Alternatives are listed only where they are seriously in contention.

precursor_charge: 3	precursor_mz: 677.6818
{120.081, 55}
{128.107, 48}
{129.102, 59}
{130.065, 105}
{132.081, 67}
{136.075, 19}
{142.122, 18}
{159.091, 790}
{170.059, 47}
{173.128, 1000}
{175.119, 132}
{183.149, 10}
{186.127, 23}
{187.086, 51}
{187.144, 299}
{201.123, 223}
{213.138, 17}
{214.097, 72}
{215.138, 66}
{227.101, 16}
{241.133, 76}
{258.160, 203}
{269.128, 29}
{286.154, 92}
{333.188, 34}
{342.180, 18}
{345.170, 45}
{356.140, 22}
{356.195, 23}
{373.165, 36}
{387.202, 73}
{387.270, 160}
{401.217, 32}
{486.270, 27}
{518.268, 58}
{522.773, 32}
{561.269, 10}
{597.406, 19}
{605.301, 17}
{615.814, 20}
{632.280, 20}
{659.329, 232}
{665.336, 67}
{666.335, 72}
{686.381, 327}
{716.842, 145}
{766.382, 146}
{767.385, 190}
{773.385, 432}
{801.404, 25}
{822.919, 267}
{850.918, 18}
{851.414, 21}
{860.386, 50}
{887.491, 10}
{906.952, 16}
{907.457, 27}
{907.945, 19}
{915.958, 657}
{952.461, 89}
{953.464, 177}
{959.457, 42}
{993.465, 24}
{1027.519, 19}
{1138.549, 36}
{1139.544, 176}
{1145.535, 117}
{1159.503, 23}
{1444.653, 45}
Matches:
  TVWVLDSWSRDPSDLVR - secure
Formula: C91H139N25O28; Precursor mass error: +0.7 ppm; Share of listed intensity explained: 64%; Species: Homo sapiens; Order taken from the database: T1-V2, S7-W8, S9-R10, P12-D14, L15-V16
Peak labels: 175.119 = y1 | 387.270 = y3 | 686.381 = y6 | 522.773 = y9++ | 659.329 = y11++ | 716.842 = y12++ | 773.385 = y13++ | 822.919 = y14++ | 915.958 = y15++ | 201.123 = b2 | 387.202 = b3 | 486.270 = b4 | 615.814 = b10++ | 1027.519 = y9-NH3 | 906.952 = y15-H2O++ | 173.128 = a2 | 258.160 = VW-CO internal | 286.154 = VW internal | 159.091 = immonium W | 907.457 = y15-H2O++ isotope

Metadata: The analysed material came from Homo sapiens. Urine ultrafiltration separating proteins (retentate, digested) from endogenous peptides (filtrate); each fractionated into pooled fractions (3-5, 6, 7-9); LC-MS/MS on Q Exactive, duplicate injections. The sample: material: urine; clinical group: healthy; extract: protein fraction (ultrafiltration retentate, digested); fraction: fraction 6; method: LC-MS/MS, Q Exactive. The method of fragmentation was HCD.